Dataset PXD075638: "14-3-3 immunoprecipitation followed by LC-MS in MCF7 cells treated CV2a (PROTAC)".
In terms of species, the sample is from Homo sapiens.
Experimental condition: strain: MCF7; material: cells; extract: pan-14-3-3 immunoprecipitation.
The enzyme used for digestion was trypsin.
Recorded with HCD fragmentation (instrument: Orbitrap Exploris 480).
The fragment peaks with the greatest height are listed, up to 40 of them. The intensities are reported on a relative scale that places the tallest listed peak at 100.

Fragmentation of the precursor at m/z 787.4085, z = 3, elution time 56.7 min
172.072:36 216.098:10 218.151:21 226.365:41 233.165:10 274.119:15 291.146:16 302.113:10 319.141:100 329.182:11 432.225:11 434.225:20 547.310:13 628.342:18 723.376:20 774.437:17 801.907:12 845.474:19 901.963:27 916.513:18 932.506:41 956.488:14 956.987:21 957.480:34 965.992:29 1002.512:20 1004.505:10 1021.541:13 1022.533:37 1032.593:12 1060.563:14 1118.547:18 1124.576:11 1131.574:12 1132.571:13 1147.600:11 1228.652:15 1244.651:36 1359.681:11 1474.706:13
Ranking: no reliable match